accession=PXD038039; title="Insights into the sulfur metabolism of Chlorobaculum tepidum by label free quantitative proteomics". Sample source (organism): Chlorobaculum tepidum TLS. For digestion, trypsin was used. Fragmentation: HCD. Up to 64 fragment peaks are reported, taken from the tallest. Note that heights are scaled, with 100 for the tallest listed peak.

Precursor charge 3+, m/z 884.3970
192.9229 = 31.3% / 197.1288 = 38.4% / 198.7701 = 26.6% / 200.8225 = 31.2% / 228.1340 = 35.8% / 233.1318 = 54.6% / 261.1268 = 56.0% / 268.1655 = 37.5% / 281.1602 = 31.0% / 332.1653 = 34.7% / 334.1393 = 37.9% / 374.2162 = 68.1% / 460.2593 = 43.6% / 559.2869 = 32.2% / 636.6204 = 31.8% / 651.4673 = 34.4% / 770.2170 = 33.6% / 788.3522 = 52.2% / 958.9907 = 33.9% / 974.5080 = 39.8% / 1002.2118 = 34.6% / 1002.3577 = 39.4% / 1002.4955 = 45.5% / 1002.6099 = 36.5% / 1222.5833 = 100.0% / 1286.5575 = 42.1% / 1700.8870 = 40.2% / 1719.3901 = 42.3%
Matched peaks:
* 374.2162 = y3 +QAR
* 1286.5575 = y11
* 261.1268 = b2 +M(ox)L
* 332.1653 = b3 +A
* 788.3522 = y7-CH4SO
* 1222.5833 = y11-CH4SO
* 197.1288 = b2-CH4SO
* 268.1655 = b3-CH4SO
* 233.1318 = a2
* 228.1340 = int. AGV
* 334.1393 = int. FEG
ID: M(ox)LAGVFEGIGNEMPSHLSM(ox)EDQAR, outside chance, 30%; else M(ox)LAGVFEGIGNEM(ox)PSHLSMEDQAR, outside chance, 25%
Measured neutral mass: 2650.169 Da